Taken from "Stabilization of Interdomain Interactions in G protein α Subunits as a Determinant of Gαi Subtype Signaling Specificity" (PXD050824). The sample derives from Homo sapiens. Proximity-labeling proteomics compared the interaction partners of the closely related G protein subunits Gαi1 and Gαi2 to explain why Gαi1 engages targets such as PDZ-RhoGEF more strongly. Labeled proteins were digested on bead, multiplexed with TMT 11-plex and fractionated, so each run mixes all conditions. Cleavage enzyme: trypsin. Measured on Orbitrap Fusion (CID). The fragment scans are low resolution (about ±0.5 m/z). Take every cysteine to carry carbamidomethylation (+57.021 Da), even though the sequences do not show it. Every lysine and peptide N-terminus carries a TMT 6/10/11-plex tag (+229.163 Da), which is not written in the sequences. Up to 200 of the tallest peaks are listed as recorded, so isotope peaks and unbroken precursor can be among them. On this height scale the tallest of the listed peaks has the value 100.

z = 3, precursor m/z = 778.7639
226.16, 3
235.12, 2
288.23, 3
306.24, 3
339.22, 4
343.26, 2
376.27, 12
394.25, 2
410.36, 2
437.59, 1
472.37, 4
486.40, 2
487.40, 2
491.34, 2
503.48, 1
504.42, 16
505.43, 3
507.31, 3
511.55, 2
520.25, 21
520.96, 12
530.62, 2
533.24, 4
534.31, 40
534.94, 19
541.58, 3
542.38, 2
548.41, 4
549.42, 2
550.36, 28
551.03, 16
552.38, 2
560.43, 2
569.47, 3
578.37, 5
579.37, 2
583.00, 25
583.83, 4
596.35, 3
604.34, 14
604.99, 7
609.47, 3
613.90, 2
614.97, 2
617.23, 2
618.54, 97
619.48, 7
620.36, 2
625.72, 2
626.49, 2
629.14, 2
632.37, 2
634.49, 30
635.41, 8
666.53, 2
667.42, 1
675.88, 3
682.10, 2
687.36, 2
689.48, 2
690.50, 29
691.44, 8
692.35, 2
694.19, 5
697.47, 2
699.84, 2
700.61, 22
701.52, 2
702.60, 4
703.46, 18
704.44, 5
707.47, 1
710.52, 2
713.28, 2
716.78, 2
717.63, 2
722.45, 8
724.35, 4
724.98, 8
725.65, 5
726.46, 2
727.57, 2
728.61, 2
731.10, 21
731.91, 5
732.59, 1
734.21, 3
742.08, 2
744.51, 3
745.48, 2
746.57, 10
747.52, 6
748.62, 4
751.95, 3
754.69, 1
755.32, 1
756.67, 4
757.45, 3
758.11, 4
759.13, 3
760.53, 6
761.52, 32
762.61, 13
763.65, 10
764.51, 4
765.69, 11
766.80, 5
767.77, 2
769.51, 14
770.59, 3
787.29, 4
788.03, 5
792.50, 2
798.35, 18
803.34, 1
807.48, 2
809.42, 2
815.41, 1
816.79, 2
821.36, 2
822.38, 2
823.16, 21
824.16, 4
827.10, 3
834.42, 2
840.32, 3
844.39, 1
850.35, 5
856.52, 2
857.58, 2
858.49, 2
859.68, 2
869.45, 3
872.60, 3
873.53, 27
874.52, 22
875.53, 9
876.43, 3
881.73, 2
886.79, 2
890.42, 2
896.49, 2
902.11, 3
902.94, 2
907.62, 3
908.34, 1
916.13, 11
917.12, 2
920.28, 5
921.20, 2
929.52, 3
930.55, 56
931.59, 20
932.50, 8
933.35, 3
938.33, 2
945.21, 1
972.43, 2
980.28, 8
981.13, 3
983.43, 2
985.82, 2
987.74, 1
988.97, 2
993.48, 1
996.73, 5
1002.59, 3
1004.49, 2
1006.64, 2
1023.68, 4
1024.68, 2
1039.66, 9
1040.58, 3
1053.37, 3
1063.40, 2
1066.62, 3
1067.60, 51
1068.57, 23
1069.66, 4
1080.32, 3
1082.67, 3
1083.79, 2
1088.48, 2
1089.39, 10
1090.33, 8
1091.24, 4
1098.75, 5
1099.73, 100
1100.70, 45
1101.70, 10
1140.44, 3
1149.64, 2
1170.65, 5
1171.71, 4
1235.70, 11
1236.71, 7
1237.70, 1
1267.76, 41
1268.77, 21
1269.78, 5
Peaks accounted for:
* 376.27 = y1 +K
* 504.42 = y2 +Q
* 690.50 = y3 +W
* 761.52 = y4 +A
* 1002.59 = y6 +QI
* 1099.73 = y7 +P
* 550.36 = y7++
* 1170.65 = y8 +A
* 1267.76 = y9 +P
* 634.49 = y9++
* 472.37 = b2 +LE
* 703.46 = b4 +CA
* 873.53 = b6 +AV
* 930.55 = b7 +G
* 1067.60 = b8 +H
* 534.31 = b8++
* 583.00 = b9++ +P
* 1235.70 = b10 +A
* 618.54 = b10++
* 731.10 = b12++ +PQ
* 823.16 = b14++ +IA
* 916.13 = b15++ +W
* 604.34 = a3
* 505.43 = y2 iso1
* 691.44 = y3 iso1
* 704.44 = b4 iso1
* 762.61 = y4 iso1
* 931.59 = b7 iso1
* 1068.57 = b8 iso1
* 1100.70 = y7 iso1
* 1171.71 = y8 iso1
* 1236.71 = b10 iso1
* 1268.77 = y9 iso1
Suggested sequence: LECAAVGHPAPQIAWQK
Certainty: confident, 99%
Chemical formula: C100[13C]8H170N26[15N]2O27S; Precursor error: -0.9 ppm; Explained intensity: 56%; Measured neutral mass: 2333.270 Da; Residues whose order the peaks leave open: L1-E2, C3-A4, A5-V6